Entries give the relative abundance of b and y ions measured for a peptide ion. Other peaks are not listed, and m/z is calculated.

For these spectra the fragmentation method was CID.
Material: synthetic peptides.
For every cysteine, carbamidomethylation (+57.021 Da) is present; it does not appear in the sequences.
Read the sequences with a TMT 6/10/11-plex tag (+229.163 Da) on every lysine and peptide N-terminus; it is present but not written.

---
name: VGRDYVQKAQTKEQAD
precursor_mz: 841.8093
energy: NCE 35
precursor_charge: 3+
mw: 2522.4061
mz: [329.239, 524.293, 542.361, 560.296, 657.388, 702.922, 738.440, 802.470, 819.441, 820.451, 852.488, 919.520, 920.489, 934.020, 991.533, 1031.622, 1047.578, 1048.547, 1096.144, 1098.095, 1119.584]
rel_int: [15, 5, 10, 5, 50, 25, 40, 60, 40, 40, 5, 10, 20, 100, 25, 15, 10, 15, 5, 15, 30]
label: ["b1", "b7^2", "b3", "y8^2", "b4", "b8^2", "b9^2", "b10^2", "y5", "b5", "y11^2", "b6", "y6", "y12^2", "y13^2", "b12^2", "b7", "y7", "b13^2", "y15^2", "y8"]

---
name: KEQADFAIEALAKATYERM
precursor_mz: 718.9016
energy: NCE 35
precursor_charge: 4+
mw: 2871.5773
mz: [306.159, 358.739, 422.768, 458.287, 504.608, 515.800, 542.302, 564.308, 565.982, 587.428, 589.335, 598.265, 599.826, 624.853, 653.347, 656.368, 677.026, 681.395, 691.887, 699.313, 701.752, 725.431, 745.916, 756.408, 759.114, 770.350, 781.435, 812.950, 837.977, 844.529, 848.469, 856.482, 873.496, 908.516, 915.566, 922.003, 979.516, 1015.035, 1079.064, 1127.608, 1143.586, 1198.645, 1248.699]
rel_int: [8, 14, 8, 6, 4, 94, 4, 4, 4, 8, 34, 8, 12, 36, 14, 8, 44, 100, 44, 22, 26, 4, 42, 20, 10, 10, 40, 18, 10, 4, 12, 14, 10, 8, 6, 28, 8, 16, 6, 4, 4, 4, 4]
label: ["y2", "b2^2", "b3^2", "b4^2", "y11^3", "b5^2", "y12^3", "y7^2", "y13^3", "b1", "b6^2", "y4", "y8^2", "b7^2", "y15^3", "y9^2", "y16^3", "b8^2", "y10^2", "y5", "b13^3", "b14^3", "b9^2", "y11^2", "b15^3", "y6", "b10^2", "y12^2", "b11^2", "b3", "y13^2", "b17^3", "b12^2", "b18^3", "b4", "y14^2", "y15^2", "y16^2", "y17^2", "y7", "y18^2", "y8", "b7"]

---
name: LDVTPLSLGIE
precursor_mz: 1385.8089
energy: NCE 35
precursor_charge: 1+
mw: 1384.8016
mz: [458.281, 557.350, 658.397, 728.419, 755.450, 829.467, 868.534, 955.566, 1068.650, 1125.672, 1238.756]
rel_int: [29, 23, 62, 6, 4, 1, 39, 26, 31, 83, 100]
label: ["b2", "b3", "b4", "y7", "b5", "y8", "b6", "b7", "b8", "b9", "b10"]

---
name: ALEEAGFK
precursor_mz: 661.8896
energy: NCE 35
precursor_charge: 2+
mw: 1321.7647
mz: [301.207, 376.276, 414.291, 523.344, 543.334, 580.366, 651.403, 672.377, 743.414, 780.445, 800.435, 909.488, 947.504, 1022.572]
rel_int: [61, 42, 45, 25, 100, 84, 100, 76, 57, 80, 33, 76, 32, 73]
label: ["b1", "y1", "b2", "y2", "b3", "y3", "y4", "b4", "b5", "y5", "b6", "y6", "b7", "y7"]

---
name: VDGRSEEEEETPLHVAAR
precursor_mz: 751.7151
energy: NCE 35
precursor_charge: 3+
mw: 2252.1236
mz: [277.164, 317.193, 329.239, 372.714, 382.232, 416.262, 432.756, 437.235, 444.266, 497.277, 501.287, 553.320, 566.278, 626.320, 630.799, 657.388, 666.405, 690.841, 695.320, 744.420, 763.457, 794.370, 850.912, 864.505, 873.463, 876.929, 905.440, 919.442, 962.953, 968.976, 993.548, 1002.505, 1004.495, 1040.013, 1122.590, 1131.548, 1251.633, 1380.675]
rel_int: [2, 4, 9, 6, 4, 8, 6, 11, 42, 4, 19, 9, 26, 4, 28, 4, 9, 9, 42, 25, 25, 4, 19, 23, 6, 4, 100, 23, 11, 6, 11, 2, 11, 30, 9, 2, 8, 4]
label: ["y5^2", "y3", "b1", "b5^2", "y7^2", "y4", "y8^2", "b6^2", "b2", "y9^2", "b3", "y5", "b8^2", "y11^2", "b9^2", "b4", "y6", "y12^2", "b10^2", "b5", "y7", "b12^2", "b13^2", "y8", "b6", "y15^2", "y16^2", "b14^2", "y17^2", "b15^2", "y9", "b7", "b16^2", "b17^2", "y10", "b8", "y11", "y12"]

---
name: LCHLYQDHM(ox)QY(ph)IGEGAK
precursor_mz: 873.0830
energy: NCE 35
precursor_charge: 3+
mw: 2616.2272
mz: [343.254, 345.703, 376.276, 377.218, 447.313, 458.749, 503.285, 504.334, 522.779, 580.292, 633.377, 640.344, 648.821, 661.307, 690.398, 722.339, 729.836, 753.428, 786.368, 787.350, 803.482, 851.379, 907.883, 916.491, 932.911, 964.425, 989.453, 992.936, 1044.550, 1046.512, 1057.457, 1085.968, 1121.487, 1159.577, 1174.571, 1296.636, 1321.606]
rel_int: [2, 1, 14, 4, 3, 2, 3, 13, 2, 5, 6, 5, 12, 2, 36, 9, 15, 9, 10, 6, 18, 100, 16, 10, 7, 10, 4, 5, 8, 8, 13, 4, 8, 21, 1, 4, 3]
label: ["b1", "y5^2", "y1", "b4^2", "y2", "b5^2", "b2", "y3", "b6^2", "b7^2", "y4", "b3", "b8^2", "y9^2", "y5", "b9^2", "y10^2", "b4", "b10^2", "y11^2", "y6", "y12^2", "b11^2", "b5", "y13^2", "b12^2", "y14^2", "b13^2", "b6", "y7", "b14^2", "b15^2", "b16^2", "b7", "y8", "b8", "y9"]

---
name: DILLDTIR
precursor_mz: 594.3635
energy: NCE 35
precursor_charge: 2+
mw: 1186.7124
mz: [175.119, 288.203, 345.197, 389.251, 458.281, 504.278, 571.365, 617.362, 684.449, 730.446, 799.476, 843.530, 900.524, 1013.608]
rel_int: [5, 2, 20, 72, 10, 4, 17, 4, 12, 9, 100, 15, 14, 4]
label: ["y1", "y2", "b1", "y3", "b2", "y4", "b3", "y5", "b4", "y6", "b5", "y7", "b6", "b7"]